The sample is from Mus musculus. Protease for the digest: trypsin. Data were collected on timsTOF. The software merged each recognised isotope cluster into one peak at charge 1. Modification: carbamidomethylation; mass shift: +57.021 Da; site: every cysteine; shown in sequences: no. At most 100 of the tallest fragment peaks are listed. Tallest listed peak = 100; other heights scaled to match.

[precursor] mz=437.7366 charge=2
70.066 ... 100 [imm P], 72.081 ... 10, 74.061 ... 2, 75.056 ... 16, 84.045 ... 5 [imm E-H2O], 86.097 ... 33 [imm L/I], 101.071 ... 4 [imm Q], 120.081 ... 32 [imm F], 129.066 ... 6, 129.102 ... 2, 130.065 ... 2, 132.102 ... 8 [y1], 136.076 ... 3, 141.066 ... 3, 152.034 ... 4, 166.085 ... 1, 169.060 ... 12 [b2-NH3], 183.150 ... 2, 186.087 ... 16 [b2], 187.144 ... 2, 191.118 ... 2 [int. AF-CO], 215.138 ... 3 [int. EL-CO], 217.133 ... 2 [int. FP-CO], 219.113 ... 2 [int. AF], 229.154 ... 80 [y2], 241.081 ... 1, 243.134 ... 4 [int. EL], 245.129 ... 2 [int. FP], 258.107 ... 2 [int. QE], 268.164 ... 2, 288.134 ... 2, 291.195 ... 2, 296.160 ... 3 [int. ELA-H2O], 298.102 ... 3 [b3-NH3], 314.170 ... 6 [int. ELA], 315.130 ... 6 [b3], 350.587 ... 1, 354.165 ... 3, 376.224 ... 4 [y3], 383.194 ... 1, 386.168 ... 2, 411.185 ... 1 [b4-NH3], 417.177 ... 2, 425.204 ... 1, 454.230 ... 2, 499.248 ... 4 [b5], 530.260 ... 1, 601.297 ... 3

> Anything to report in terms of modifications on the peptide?
No, there is none to report.

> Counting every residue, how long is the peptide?
Its length is 8 residues.

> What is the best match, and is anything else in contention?
  GQELAFPL: 95%